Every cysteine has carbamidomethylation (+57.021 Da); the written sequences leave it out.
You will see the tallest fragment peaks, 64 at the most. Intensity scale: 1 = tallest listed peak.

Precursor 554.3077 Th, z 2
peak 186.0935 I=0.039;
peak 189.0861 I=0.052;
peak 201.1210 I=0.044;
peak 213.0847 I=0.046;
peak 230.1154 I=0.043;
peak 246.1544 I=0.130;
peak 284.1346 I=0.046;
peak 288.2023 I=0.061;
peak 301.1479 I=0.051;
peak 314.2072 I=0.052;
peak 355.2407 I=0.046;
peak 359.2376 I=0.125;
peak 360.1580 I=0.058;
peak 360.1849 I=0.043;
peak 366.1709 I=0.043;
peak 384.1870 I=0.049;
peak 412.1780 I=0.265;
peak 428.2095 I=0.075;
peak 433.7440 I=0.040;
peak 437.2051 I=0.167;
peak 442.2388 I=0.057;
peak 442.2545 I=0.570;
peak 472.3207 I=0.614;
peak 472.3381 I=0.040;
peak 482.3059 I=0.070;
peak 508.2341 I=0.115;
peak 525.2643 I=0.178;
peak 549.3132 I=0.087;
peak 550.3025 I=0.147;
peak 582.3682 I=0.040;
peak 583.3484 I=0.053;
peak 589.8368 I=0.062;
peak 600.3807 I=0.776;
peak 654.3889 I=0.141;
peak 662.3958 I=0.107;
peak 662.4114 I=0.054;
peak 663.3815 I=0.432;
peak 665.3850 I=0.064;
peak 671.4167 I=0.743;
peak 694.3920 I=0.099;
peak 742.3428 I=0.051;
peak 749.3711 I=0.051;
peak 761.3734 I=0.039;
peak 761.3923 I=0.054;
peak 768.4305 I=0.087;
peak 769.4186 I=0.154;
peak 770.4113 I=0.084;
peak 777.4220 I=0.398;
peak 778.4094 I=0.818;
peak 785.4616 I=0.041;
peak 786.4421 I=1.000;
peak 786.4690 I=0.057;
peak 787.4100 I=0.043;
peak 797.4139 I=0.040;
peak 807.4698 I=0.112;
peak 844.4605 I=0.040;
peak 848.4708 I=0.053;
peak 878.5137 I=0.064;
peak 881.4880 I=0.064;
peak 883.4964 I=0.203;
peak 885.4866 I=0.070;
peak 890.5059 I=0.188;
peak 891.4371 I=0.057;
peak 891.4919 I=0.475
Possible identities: {"(pyro)-QLPDAQLLAR": "99%"}
Chemical formula: C49H82N14O15
Precursor error: -6.8 ppm
Bonds covered: 7 of 9
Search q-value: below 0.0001
Protein match: Prostaglandin G/H synthase 1 (PTGS1, P23219)
Residues: 169-178
Interpreted peaks: y2 246.1544, y3 359.2376, y4 472.3207, y5 600.3807, y6 671.4167, y7 786.4421, y8 883.4964, y8^2 442.2545, b4 437.2051, b5 508.2341, b7 749.3711, y5-17 583.3484, y6-17 654.3889, y7-18 768.4305, y7-17 769.4186, y8-17^2 433.7440, b8-18 844.4605, internal-PD 213.0847, internal-PDAQ 412.1780, internal-DAQL 428.2095, internal-PDAQL 525.2643

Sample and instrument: In terms of species, the sample is from Homo sapiens. The protease used was trypsin. Note that the instrument was autoflex.